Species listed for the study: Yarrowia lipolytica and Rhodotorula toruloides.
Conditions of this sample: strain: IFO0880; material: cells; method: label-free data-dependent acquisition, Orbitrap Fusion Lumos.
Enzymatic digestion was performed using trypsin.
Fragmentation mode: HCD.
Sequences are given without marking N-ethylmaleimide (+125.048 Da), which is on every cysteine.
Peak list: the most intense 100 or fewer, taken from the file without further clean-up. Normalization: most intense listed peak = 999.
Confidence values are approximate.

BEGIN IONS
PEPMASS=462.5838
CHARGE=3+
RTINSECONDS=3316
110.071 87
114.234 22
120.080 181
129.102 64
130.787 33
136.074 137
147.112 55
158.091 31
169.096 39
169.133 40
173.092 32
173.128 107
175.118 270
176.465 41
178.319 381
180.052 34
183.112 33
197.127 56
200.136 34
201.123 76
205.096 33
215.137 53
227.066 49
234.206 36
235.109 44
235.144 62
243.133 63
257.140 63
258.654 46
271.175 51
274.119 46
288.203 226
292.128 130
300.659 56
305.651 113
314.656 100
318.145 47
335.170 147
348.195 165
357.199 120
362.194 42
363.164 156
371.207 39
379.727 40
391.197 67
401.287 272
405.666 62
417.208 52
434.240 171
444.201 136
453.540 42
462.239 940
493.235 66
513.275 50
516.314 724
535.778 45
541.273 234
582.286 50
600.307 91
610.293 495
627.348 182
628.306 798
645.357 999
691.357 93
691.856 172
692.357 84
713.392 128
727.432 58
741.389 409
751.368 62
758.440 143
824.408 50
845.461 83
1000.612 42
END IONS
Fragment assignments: 175.118 y1 +R, 288.203 y2 +L, 401.287 y3 +I, 516.314 y4 +D, 645.357 y5 +E, 758.440 y6 +L, 379.727 y6++, 541.273 b5, 628.306 b6 +S, 314.656 b6++, 741.389 b7 +L, 493.235 b9++ +ED, 158.091 y1-NH3, 271.175 y2-NH3, 627.348 y5-H2O, 371.207 y6-NH3++, 610.293 b6-H2O, 305.651 b6-H2O++, 362.194 b7-H2O++, 513.275 a5, 600.307 a6, 713.392 a7, 173.128 internal SL-CO, 183.112 internal SL-H2O, 201.123 internal SL, 215.137 internal LE-CO, 243.133 internal LE
Likeliest peptide: PRESASLEDILR
Confidence: very high, 99%
Molecular formula: C58H100N18O21 | Bond coverage: 7 of 11 | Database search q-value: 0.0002 | Observed mass: 1384.730 Da | Residues whose order the peaks leave open: P1-A5